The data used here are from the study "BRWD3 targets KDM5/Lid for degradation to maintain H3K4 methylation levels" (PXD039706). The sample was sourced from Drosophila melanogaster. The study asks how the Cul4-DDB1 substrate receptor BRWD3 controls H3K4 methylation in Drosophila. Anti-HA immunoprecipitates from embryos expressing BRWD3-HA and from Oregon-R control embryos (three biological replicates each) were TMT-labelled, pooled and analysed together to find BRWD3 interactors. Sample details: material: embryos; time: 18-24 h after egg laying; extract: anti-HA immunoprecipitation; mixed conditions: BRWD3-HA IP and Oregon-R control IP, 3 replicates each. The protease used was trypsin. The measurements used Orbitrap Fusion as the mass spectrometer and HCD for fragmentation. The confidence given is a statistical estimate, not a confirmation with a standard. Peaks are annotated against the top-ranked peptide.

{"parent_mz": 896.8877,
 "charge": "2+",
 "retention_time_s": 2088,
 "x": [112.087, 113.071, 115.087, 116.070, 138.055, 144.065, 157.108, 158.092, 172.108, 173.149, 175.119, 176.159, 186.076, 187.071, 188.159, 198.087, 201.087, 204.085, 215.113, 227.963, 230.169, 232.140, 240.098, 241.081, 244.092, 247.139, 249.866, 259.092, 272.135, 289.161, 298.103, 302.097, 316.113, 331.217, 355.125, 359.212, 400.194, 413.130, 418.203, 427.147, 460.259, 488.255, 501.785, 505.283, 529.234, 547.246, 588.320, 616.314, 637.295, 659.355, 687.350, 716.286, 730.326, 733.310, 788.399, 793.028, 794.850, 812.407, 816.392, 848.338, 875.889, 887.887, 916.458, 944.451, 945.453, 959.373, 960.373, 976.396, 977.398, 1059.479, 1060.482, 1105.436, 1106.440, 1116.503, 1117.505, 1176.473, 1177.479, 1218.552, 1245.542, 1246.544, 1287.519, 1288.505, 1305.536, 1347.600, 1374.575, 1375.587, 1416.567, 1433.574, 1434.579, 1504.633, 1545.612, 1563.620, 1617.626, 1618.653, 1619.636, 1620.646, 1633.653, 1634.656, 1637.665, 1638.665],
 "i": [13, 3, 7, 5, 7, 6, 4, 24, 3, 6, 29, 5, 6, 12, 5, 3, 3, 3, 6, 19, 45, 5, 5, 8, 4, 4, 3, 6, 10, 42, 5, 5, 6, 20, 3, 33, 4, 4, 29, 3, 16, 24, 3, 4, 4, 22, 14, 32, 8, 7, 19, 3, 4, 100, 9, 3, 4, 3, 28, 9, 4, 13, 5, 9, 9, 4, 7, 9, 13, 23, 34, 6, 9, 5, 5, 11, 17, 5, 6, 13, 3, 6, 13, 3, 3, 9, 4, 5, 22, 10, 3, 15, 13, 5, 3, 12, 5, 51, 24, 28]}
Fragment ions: 733.310 -> y7, 230.169 -> tag ion, 289.161 -> y3, 1060.482 -> b7 isotope, 359.212 -> b1, 616.314 -> b3, 175.119 -> y1, 418.203 -> y4, 816.392 -> b5, 488.255 -> b2, 158.092 -> y1-NH3, 1059.479 -> b7, 547.246 -> y5, 1434.579 -> y13 isotope, 331.217 -> a1, 687.350 -> b4, 1177.479 -> y11 isotope, 460.259 -> a2, 588.320 -> a3, 1246.544 -> b9 isotope, 112.087 -> imm. R-NH3, 977.398 -> y9 isotope, 887.887 -> precursor-NH3 2+, 187.071 -> GE internal, 1176.473 -> y11, 272.135 -> y3-NH3, 945.453 -> b6 isotope, 1106.440 -> y10 isotope, 944.451 -> b6, 788.399 -> a5, 848.338 -> y8, 976.396 -> y9, 1375.587 -> b10 isotope, 241.081 -> EE-H2O internal, 659.355 -> a4, 960.373 -> y9-NH3 isotope, 1105.436 -> y10, 316.113 -> GEE internal, 259.092 -> EE internal, 215.113 -> y2-NH3, 1245.542 -> b9, 1117.505 -> b8 isotope, 1433.574 -> y13, 298.103 -> GEE-H2O internal, 1116.503 -> b8, 916.458 -> a6, 302.097 -> DGE internal, 232.140 -> y2, 959.373 -> y9-NH3, 529.234 -> y5-H2O, 157.108 -> y1-H2O, 244.092 -> QD internal, 400.194 -> y4-H2O, 201.087 -> AE internal, 716.286 -> y7-NH3, 1374.575 -> b10
Peptide call: (tmt)-EEQAEQDGEEEGGR with an M+1 precursor - 90%
Modifications: a TMT 6/10/11-plex tag on the N-terminus
Molecular formula: C67[13C]4H111N20[15N]O33
Backbone bonds with an ion: 13 of 13
Observed mass: 1791.761 Da (M+1 peak)
Residues the ladder does not order: none